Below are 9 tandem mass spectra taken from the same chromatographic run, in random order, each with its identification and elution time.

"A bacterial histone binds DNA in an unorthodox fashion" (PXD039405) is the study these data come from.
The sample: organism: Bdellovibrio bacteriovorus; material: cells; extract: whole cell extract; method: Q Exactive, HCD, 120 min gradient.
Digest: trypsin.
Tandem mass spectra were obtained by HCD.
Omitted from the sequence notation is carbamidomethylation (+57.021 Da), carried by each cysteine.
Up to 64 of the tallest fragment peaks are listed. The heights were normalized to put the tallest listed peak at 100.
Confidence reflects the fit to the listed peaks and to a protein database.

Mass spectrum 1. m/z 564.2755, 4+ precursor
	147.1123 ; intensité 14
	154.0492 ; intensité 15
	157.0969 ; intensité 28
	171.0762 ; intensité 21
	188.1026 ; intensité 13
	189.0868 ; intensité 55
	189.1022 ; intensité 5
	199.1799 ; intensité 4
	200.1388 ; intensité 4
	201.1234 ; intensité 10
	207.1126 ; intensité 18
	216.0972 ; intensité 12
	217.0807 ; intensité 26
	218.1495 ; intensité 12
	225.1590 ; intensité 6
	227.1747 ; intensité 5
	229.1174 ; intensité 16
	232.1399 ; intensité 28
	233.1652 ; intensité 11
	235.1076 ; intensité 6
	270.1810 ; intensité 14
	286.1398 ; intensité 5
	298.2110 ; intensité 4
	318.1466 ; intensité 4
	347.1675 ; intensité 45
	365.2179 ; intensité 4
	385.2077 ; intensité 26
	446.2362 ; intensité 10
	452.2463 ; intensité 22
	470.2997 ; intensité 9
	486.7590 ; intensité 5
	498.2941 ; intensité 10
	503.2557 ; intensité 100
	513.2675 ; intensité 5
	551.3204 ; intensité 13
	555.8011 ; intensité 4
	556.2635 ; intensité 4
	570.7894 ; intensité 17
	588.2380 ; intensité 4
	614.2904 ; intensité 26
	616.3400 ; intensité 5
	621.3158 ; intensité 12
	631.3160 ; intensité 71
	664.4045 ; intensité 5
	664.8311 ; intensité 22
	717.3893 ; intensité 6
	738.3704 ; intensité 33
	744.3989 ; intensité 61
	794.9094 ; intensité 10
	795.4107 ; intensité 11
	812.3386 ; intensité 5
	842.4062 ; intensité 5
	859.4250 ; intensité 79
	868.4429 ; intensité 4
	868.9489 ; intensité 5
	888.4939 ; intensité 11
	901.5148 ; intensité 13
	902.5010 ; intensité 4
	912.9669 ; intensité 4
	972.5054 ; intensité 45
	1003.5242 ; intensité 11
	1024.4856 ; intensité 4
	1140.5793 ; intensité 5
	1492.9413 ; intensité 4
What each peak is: y1 147.11; a2 189.09; y2-H2O 200.14; y2-NH3 201.12; b2 217.08; y2 218.15; y3 365.22; y4 452.25; y5 551.32; y10 2+ 570.79; y11 2+ 621.32; y6 664.40; y12 2+ 664.83; y13 2+ 738.37; y14 2+ 794.91; y14 2+ iso1 795.41; y15-H2O 2+ 859.43; y15 2+ 868.44; y15 2+ iso1 868.95; y8 888.49; y9 1003.52; y10 1140.58
Possible identities: {"SENTSFIFSTHDSHLVSFAK": "almost certain"}
Likely also present: ILALTGSPLSR, charge 2, m/z 564.34; its peaks: b2 227.17; b3 298.21; y6 616.34; y7 717.39; y9 901.51
Recorded at 100.6 min

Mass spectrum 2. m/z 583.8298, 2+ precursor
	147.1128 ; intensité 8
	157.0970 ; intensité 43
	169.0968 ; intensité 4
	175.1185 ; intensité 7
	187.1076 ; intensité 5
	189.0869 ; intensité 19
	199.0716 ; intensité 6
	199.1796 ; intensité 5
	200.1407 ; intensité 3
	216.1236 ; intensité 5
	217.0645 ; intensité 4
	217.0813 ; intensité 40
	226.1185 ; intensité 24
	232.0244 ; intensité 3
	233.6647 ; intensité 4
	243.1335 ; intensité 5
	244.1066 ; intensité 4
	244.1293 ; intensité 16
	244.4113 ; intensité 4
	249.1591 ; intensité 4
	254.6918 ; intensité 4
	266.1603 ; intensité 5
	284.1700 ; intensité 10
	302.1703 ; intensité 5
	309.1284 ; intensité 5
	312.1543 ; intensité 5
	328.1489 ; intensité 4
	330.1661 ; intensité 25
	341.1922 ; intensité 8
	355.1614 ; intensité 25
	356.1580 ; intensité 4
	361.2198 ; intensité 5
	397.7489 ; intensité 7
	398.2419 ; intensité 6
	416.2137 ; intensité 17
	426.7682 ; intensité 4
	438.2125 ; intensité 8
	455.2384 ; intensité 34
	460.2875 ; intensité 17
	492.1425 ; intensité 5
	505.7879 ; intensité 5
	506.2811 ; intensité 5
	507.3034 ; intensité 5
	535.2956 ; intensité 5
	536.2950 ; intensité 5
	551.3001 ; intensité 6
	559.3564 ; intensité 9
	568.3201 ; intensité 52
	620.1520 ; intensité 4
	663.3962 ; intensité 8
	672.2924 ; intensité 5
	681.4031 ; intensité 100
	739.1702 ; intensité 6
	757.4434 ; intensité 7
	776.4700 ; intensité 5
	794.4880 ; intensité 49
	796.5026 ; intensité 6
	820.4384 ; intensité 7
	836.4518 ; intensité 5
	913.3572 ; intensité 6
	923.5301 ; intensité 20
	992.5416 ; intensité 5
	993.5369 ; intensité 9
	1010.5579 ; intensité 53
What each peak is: y1 147.11; b2 157.10; internal VS-H2O 169.10; internal VS 187.11; internal SE-CO 189.09; internal SE-H2O 199.07; internal SE 217.08; b3-H2O 226.12; internal EI 243.13; b3 244.13; y2-H2O 266.16; y2 284.17; internal NGH 309.13; internal SEI-H2O 312.15; internal SEI 330.17; y3 341.19; b4-H2O 355.16; y7 2+ 397.75; internal LING 398.24; y4-NH3 438.21; y4 455.24; y9 2+ 505.79; y5 568.32; y6 681.40; y7 794.49; y8 923.53; y9-NH3 993.54; y9 1010.56
Possible identities: {"GVSEILINGHK": "almost certain"}
Recorded at 63.9 min

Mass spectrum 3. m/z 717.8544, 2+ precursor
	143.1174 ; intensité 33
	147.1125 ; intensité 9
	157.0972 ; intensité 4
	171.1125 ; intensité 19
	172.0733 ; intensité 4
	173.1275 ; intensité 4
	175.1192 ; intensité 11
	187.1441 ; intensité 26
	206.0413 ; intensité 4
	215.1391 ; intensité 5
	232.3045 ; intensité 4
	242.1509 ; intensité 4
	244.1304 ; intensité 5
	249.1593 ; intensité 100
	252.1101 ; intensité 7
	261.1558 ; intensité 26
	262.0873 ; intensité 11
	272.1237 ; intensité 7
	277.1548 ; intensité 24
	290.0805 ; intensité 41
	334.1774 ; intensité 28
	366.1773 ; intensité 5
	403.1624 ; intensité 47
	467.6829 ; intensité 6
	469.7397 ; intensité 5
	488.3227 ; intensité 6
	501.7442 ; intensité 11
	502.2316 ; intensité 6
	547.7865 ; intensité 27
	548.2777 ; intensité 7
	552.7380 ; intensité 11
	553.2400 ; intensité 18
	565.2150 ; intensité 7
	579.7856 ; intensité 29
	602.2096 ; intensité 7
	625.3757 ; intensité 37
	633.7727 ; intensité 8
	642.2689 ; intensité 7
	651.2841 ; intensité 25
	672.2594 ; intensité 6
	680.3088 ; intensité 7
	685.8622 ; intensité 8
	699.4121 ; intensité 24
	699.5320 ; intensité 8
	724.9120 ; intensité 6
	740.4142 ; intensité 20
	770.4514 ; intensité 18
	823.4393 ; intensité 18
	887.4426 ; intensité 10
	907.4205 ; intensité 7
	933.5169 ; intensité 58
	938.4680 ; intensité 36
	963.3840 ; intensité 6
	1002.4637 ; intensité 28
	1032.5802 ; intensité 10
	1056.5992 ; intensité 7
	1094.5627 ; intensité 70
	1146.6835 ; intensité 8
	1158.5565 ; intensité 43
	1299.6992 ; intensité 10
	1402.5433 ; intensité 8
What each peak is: y1 175.12; a2 249.16; internal GVD 272.12; b2 277.15; b3 334.18; y8-CH4SO 2+ 469.74; y4 488.32; y8 2+ 501.74; y10-CH4SO 2+ 547.79; b5 548.28; y10 2+ 579.79; y5 625.38; p-CH4SO 2+ 685.86; y6 740.41; y7-CH4SO 823.44; y7 887.44; y8-CH4SO 938.47; y8 1002.46; y10-CH4SO 1094.56; y10 1158.56
Possible identities: {"YIGVDM[+15.9949]DHTLVR": "almost certain"}
Recorded at 72.2 min

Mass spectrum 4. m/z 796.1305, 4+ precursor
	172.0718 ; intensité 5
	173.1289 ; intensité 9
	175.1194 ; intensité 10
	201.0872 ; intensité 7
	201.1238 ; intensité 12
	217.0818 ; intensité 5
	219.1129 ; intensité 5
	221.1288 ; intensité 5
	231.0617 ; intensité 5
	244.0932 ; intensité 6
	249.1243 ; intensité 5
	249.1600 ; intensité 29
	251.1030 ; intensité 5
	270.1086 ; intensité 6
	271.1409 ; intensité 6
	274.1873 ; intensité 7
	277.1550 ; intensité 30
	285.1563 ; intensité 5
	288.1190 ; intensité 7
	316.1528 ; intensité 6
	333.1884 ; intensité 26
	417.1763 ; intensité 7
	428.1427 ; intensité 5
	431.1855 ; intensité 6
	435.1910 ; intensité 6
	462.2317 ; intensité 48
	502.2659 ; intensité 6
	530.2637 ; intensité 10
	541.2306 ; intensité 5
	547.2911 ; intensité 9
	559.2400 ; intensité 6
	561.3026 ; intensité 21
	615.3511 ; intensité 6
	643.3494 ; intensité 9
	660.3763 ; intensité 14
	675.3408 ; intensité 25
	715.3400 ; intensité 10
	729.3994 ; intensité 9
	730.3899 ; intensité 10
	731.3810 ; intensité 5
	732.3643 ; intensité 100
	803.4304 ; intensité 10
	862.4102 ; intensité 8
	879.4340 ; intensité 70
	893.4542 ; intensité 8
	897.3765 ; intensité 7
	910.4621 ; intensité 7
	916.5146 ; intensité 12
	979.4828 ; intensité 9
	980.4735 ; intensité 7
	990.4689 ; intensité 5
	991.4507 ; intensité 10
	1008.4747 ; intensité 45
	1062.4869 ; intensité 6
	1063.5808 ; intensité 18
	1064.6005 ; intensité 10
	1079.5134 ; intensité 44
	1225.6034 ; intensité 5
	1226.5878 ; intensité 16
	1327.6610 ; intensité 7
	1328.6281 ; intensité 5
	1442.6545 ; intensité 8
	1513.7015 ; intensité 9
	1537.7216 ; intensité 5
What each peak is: internal GN 172.07; internal LS-CO 173.13; y1 175.12; internal AE 201.09; internal LS 201.12; internal DT 217.08; internal FA 219.11; internal TF-CO 221.13; internal DD 231.06; internal DQ 244.09; internal TF 249.12; a2 249.16; internal SY 251.10; internal ADT-H2O 270.11; internal VGN 271.14; b2 277.16; internal GNL 285.16; internal ADT 288.12; internal SLD 316.15; y3 333.19; internal ADTF 435.19; y4 462.23; b5-NH3 530.26; b5 547.29; y5 561.30; b6-NH3 643.35; b6 660.38; y6 675.34; y7-NH3 715.34; b7-H2O 729.40; y7 732.36; y8-NH3 862.41; y8 879.43; b8 910.46; b9-H2O 979.48; b9-NH3 980.47; y9-H2O 990.47; y9-NH3 991.45; y9 1008.47; y10-NH3 1062.49; y10 1079.51; b11 1225.60; y11 1226.59; y13 1442.65; y14 1513.70; b14-H2O 1537.72
Possible identities: {"IYVGNLSYSLDDQSLADTFAEFGNVESAR": "almost certain"}
Recorded at 139.2 min

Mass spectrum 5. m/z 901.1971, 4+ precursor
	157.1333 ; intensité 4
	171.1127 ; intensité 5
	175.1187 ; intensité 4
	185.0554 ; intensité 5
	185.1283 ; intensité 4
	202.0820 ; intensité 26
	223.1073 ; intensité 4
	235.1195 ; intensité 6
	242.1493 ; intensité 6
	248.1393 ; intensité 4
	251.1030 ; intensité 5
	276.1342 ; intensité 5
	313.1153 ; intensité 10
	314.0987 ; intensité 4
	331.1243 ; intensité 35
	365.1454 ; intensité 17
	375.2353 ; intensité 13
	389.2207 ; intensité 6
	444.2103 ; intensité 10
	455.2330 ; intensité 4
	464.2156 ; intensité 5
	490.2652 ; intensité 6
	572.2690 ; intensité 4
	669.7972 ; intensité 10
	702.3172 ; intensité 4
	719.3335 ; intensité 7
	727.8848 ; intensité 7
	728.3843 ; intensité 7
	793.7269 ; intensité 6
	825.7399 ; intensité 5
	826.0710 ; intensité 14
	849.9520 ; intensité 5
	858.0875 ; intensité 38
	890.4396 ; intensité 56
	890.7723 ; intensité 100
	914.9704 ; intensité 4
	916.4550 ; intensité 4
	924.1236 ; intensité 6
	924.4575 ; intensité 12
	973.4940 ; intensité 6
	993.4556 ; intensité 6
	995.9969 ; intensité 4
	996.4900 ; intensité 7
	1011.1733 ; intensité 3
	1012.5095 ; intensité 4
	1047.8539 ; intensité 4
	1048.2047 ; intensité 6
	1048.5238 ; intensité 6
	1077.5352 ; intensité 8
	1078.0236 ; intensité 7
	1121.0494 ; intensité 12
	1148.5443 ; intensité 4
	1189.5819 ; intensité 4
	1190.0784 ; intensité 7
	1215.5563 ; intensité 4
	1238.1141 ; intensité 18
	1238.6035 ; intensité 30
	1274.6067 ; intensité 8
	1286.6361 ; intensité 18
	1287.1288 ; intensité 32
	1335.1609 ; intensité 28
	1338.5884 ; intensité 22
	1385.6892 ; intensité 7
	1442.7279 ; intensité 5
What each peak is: y1 175.12; b2-NH3 185.06; b2 202.08; internal SY-CO 223.11; internal PH 235.12; internal IQ 242.15; internal QF-CO 248.14; internal SY 251.10; internal QF 276.13; b3-H2O 313.12; b3-NH3 314.10; b3 331.12; y3 375.24; internal IQF 389.22; b4 444.21; y4 490.27; b5 572.27; b6-NH3 702.32; b6 719.33; y13 2+ 727.88; y13 2+ iso1 728.38; y21 3+ 825.74; y21 3+ iso1 826.07; y15 2+ 849.95; y22 3+ 858.09; y23 3+ 890.44; y23 3+ iso1 890.77; b8-NH3 916.46; y24 3+ 924.12; y24 3+ iso1 924.46; y9 973.49; y17 2+ 996.00; y17 2+ iso1 996.49; b9-H2O 1012.51; y18 2+ 1077.54; y19 2+ 1121.05; y20 2+ 1189.58; y20 2+ iso1 1190.08; y21 2+ 1238.11; y22 2+ 1286.64; y22 2+ iso1 1287.13; y23 2+ 1335.16; y24 2+ 1385.69
Possible identities: {"NSEIQFLTPPPHSYYEMIPERVPGVTEDISR": "almost certain"}
Recorded at 123.7 min

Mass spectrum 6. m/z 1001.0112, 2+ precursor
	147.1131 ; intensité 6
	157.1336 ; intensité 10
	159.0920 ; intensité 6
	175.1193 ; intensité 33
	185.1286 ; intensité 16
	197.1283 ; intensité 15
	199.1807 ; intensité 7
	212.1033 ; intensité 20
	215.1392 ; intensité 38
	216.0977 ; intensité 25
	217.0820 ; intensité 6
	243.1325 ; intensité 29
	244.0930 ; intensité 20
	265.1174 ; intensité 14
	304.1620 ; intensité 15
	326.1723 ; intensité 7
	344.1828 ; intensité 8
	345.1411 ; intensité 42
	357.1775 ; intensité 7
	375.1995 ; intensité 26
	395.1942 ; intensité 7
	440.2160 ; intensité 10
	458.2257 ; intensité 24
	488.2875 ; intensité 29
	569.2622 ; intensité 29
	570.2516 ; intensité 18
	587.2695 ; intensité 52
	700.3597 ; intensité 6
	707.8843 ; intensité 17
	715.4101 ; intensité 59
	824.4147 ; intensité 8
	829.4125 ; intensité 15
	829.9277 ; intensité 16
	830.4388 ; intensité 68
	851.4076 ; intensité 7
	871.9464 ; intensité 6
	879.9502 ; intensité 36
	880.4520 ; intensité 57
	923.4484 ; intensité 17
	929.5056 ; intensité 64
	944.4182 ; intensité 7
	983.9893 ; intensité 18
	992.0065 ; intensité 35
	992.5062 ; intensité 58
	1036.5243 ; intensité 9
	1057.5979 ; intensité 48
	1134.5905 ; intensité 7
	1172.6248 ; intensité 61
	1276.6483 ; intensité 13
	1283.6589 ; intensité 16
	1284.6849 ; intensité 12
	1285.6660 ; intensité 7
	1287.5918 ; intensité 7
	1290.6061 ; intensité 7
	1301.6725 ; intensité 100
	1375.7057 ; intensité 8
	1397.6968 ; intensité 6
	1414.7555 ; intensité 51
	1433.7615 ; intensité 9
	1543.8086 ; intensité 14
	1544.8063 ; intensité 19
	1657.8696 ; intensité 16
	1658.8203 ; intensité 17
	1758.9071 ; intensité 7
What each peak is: internal LA-CO 157.13; y1 175.12; internal LA 185.13; a2 215.14; internal TN 216.10; b2 243.13; internal NE 244.09; y2 304.16; b3-H2O 326.17; b3 344.18; internal TNE 345.14; internal NEI 357.18; y3 375.20; b4-H2O 440.22; b4 458.23; y4 488.29; b5-H2O 569.26; b5 587.27; b6 700.36; y12 2+ 707.88; y6 715.41; y7 830.44; y15 2+ 879.95; y15 2+ iso1 880.45; y8 929.51; b8 944.42; p-H2O 2+ 992.01; p-NH3 2+ 992.51; y9 1057.60; y10 1172.62; y11-H2O 1283.66; y11 1301.67; y12 1414.76; y13 1543.81; y13 iso1 1544.81; y15 1758.91
Possible identities: {"EITNEIEDKVDNILAER": "almost certain"}
Recorded at 124.2 min

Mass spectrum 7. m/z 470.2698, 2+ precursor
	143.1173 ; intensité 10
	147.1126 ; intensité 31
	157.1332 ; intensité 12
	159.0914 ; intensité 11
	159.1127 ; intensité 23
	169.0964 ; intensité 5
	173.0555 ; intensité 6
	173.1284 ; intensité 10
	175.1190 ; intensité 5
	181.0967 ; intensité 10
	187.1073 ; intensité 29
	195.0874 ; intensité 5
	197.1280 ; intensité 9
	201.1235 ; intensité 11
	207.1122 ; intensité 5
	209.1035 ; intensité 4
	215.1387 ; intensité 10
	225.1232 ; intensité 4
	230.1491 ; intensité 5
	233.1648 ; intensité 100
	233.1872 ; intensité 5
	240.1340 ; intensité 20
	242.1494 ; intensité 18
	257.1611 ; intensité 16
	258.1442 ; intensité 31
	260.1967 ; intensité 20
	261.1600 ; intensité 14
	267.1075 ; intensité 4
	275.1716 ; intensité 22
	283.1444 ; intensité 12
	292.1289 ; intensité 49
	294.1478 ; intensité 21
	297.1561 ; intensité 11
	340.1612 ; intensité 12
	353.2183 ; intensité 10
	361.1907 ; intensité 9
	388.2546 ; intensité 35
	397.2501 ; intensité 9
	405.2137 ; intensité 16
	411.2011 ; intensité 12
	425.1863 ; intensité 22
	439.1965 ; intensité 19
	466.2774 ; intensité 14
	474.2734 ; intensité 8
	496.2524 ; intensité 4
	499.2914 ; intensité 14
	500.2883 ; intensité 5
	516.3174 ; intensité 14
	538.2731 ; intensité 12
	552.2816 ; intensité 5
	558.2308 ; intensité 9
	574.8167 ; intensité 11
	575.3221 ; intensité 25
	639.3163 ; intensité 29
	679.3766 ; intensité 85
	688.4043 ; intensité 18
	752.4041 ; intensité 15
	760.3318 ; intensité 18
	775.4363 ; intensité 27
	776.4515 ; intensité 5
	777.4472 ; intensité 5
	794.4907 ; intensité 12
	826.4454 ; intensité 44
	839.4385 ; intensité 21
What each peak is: y1 147.11; a2 233.16; y2-H2O 257.16; y2-NH3 258.14; b2 261.16; y2 275.17; y3 388.25; y6-NH3 2+ 405.21; internal FYQ 439.20; y4-NH3 499.29; y4 516.32; b4 552.28; y5 679.38; y6 826.45
Possible identities: {"LFYQLQK": "almost certain"}
Recorded at 82.0 min

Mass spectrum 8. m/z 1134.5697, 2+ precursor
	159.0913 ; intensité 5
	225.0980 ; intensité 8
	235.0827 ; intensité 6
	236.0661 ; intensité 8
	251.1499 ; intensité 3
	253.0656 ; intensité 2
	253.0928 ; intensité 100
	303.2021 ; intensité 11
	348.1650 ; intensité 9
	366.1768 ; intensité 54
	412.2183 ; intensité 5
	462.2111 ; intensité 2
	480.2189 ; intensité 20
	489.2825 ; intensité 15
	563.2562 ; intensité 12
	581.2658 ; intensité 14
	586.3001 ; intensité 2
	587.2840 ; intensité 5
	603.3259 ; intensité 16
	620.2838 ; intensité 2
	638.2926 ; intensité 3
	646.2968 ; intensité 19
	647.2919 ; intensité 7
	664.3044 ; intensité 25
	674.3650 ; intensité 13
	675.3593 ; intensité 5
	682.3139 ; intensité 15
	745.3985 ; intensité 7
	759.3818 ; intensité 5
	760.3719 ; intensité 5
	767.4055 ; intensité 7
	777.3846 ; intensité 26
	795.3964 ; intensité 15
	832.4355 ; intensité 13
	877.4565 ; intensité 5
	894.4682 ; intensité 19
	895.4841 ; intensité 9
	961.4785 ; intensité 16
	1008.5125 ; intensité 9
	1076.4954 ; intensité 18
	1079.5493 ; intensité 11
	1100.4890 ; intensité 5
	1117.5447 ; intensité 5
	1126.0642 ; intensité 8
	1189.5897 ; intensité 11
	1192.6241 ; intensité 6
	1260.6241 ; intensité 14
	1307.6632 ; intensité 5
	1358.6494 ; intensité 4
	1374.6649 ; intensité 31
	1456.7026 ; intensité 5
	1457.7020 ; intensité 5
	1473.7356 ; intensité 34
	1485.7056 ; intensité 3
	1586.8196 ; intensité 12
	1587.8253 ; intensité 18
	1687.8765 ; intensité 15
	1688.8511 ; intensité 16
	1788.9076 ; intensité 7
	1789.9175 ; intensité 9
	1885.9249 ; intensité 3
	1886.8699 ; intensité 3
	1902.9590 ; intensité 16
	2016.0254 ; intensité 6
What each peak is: immonium W 159.09; a2 225.10; b2-H2O 235.08; internal HI 251.15; b2 253.09; y3 303.20; b3-H2O 348.17; b3 366.18; b4-H2O 462.21; b4 480.22; y4 489.28; b5-H2O 563.26; b5 581.27; y5-NH3 586.30; y5 603.33; b6-H2O 664.30; y6 674.37; b6 682.31; y7 745.40; a7 767.41; b7-H2O 777.38; b7 795.40; y8 832.44; b8-NH3 877.46; b8 894.47; y9 961.48; b9 1008.51; y10 1076.50; b10 1079.55; p-NH3 2+ 1126.06; y11 1189.59; b11 1192.62; y12 1260.62; b12 1307.66; y13 1374.66; y14-NH3 1456.70; y14-NH3 iso1 1457.70; y14 1473.74; y15 1586.82; y15 iso1 1587.83; y16 1687.88; y17 1788.91; y17 iso1 1789.92; y18-NH3 1885.92; y18 1902.96; y19 2016.03
Possible identities: {"DHINTTIVNAIDESAANWGVK": "almost certain"}
Recorded at 127.8 min

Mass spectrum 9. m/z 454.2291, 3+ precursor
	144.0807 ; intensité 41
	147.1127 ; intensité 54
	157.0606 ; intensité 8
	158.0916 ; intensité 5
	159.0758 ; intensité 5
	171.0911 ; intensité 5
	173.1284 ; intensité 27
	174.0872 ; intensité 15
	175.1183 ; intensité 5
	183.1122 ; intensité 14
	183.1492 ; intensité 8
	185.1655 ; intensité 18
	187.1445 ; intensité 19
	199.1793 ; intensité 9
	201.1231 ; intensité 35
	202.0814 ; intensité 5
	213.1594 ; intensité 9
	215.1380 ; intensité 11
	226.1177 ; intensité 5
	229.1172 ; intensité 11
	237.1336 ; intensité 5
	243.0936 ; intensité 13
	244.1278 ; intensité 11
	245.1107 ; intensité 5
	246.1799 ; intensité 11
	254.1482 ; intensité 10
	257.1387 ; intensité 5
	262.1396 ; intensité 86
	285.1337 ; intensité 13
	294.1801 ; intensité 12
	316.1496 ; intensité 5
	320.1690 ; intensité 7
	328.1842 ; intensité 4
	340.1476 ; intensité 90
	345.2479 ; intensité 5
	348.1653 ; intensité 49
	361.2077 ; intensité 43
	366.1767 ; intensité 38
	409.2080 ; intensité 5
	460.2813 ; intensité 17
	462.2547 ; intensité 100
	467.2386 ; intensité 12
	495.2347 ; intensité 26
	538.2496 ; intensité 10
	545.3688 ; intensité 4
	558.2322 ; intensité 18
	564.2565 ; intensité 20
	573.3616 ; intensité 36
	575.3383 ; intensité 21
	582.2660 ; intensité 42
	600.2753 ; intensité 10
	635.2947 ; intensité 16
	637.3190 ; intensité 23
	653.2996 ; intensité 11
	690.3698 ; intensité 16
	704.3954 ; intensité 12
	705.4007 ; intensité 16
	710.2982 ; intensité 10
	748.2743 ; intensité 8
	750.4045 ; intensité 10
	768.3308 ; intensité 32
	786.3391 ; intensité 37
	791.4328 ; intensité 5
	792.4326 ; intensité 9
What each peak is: y1 147.11; internal SA 159.08; internal LT-CO 187.14; a2 201.12; internal LT 215.14; b2 229.12; internal VH 237.13; y2-H2O 244.13; y2-NH3 245.11; internal HF-CO 257.14; y2 262.14; internal HF 285.13; internal TVD 316.15; b3-H2O 348.17; y3 361.21; b3 366.18; y4 462.25; b4-H2O 495.23; y5 575.34; b5-H2O 582.27; b5 600.28; b6-H2O 653.30; y6 690.37; b7-H2O 768.33; b7 786.34
Possible identities: {"EVHFSADLTVDK": "almost certain"}
Recorded at 80.6 min